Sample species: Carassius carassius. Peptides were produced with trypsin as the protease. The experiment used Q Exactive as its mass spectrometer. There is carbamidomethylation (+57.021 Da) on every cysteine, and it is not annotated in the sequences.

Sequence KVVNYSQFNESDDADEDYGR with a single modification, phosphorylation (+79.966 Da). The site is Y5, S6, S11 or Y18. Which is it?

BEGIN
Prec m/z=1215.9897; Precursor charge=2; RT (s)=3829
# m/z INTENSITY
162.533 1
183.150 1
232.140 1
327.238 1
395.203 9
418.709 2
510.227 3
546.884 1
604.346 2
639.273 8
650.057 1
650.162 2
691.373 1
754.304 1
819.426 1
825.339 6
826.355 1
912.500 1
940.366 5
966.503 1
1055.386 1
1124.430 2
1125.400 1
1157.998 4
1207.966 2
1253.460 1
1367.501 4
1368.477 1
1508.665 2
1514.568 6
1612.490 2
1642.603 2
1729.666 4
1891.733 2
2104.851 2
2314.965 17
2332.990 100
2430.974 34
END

The modification resides on S11; written in full, KVVNYSQFNES(+79.97)DDADEDYGR. Ion evidence (b6 at 691.373, b7 at 819.426 and b8 at 966.503) fits S11, not S6. Placement on S11 fits b5 at 604.346, b6 at 691.373 and b8 at 966.503; placement on Y5 does not. S11 accounts for y3 at 395.203, y5 at 639.273 and y7 at 825.339, which Y18 cannot do.

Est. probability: 99%
Peak labels: y2 = 232.14, y3 = 395.20, y4 = 510.23, y5 = 639.27, y6 = 754.30, y7 = 825.34, y8 = 940.37, y9 = 1055.39, b3 = 327.24, b5 = 604.35, b6 = 691.37, b7 = 819.43, b8 = 966.50, y10-H3PO4 = 1124.43, y11-H3PO4 = 1253.46, y12-H3PO4 = 1367.50, y13-H3PO4 = 1514.57, y14-H3PO4 = 1642.60, y15-H3PO4 = 1729.67, b13-H3PO4 = 1508.67, p = 2430.97